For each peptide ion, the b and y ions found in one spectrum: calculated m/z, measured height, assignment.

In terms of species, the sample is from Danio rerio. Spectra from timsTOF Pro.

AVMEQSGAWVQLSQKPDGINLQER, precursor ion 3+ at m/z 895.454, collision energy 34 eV
(302.153, 476) "b3",(431.196, 307) "b4",
(521.270, 676) "y9++",(559.254, 353) "b5",
(585.317, 384) "y10++",(646.286, 553) "b6",
(649.347, 753) "y11++",(692.863, 753) "y12++",
(703.308, 400) "b7",(749.405, 784) "y13++",
(774.345, 446) "b8",(813.434, 584) "y14++",
(829.453, 277) "y7",(862.968, 768) "y15++",
(870.941, 784) "b16++",(928.454, 338) "b17++",
(956.008, 938) "y16++",(956.965, 599) "b18++",
(960.424, 815) "b9",(991.526, 999) "y17++",
(1013.507, 738) "b19++",(1020.037, 599) "y18++",
(1041.532, 707) "y9",(1059.493, 938) "b10",
(1063.553, 353) "y19++",(1127.582, 569) "y20++",
(1169.627, 830) "y10",(1187.551, 369) "b11",
(1192.104, 446) "y21++",(1257.624, 569) "y22++"

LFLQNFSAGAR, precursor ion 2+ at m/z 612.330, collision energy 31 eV
(246.156, 33) "y2",(261.160, 18) "b2",
(303.178, 82) "y3",(374.215, 135) "y4",
(374.244, 64) "b3",(461.247, 437) "y5",
(502.302, 53) "b4",(608.315, 449) "y6",
(616.345, 72) "b5",(722.358, 999) "y7",
(763.414, 29) "b6",(850.417, 907) "y8",
(850.446, 83) "b7",(921.483, 20) "b8",
(963.501, 576) "y9",(978.504, 5) "b9",
(1049.542, 7) "b10",(1110.569, 54) "y10"

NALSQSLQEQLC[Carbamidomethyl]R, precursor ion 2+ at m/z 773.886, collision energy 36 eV
(299.171, 605) "b3",(335.150, 342) "y2",
(386.203, 723) "b4",(448.234, 408) "y3",
(514.262, 539) "b5",(576.292, 999) "y4",
(601.294, 749) "b6",(705.335, 605) "y5",
(714.378, 447) "b7",(833.393, 880) "y6",
(842.437, 539) "b8",(946.477, 749) "y7",
(971.479, 539) "b9",(1033.510, 460) "y8",
(1161.568, 145) "y9",(1212.622, 118) "b11",
(1248.600, 145) "y10"